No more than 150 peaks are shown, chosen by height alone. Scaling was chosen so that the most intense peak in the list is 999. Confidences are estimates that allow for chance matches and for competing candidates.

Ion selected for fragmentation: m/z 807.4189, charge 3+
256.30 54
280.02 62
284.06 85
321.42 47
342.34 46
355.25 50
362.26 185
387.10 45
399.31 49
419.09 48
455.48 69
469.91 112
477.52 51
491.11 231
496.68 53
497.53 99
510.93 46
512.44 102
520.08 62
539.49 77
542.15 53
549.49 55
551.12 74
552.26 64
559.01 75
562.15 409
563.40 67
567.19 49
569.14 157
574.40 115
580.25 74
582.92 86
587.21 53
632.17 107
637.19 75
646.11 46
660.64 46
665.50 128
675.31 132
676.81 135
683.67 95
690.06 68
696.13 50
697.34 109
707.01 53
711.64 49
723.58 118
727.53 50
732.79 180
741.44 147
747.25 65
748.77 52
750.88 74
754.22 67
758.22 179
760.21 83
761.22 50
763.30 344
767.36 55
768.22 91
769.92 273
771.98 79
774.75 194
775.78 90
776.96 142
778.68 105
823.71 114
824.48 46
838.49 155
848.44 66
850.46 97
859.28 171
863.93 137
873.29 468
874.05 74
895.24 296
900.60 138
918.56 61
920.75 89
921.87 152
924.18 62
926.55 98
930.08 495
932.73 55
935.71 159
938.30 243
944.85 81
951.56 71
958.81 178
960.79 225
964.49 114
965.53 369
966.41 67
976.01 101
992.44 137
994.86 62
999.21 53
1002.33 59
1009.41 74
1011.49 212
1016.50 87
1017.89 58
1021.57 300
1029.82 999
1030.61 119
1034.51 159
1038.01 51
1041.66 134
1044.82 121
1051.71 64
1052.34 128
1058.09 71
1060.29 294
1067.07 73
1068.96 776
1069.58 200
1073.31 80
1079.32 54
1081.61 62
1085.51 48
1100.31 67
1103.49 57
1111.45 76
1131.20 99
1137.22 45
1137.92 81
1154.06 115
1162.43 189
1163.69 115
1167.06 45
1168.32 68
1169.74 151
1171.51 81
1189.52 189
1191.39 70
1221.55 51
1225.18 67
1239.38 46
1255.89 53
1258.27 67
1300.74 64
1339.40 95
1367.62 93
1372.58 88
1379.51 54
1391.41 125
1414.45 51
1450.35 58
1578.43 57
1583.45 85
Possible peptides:
#1 (cam)-IIDAVKAGLEQGSDAGYLAESQK (55%)
Neutral mass: 2419.235 Da
Matched peaks: [(362.26, "y3 +SQK"), (491.11, "y4 +E"), (562.15, "y5 +A"), (675.31, "y6 +L"), (838.49, "y7 +Y"), (895.24, "y8 +G"), (1168.32, "y11 +SDA"), (926.55, "y18 2+"), (976.01, "y19 2+ +V"), (1011.49, "y20 2+ +A"), (1068.96, "y21 2+ +D"), (284.06, "b2 +(cam)-II"), (569.14, "b5 +DAV"), (697.34, "b6 +K"), (768.22, "b7 +A"), (938.30, "b9 +GL"), (763.30, "b15 2+"), (873.29, "b17 2+ +GY"), (930.08, "b18 2+ +L"), (965.53, "b19 2+ +A"), (1029.82, "b20 2+ +E"), (1073.31, "b21 2+ +S"), (1137.92, "b22 2+ +Q"), (469.91, "b9 2+ or b4")]

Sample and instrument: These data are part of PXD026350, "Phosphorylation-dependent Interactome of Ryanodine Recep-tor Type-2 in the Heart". Derived from Mus musculus. Sample conditions: material: heart ventricle lysate. enzyme=trypsin. Spectra were acquired by CID fragmentation; the instrument was LTQ Orbitrap Discovery. Fragment masses are of low resolution, good to about 0.5 m/z.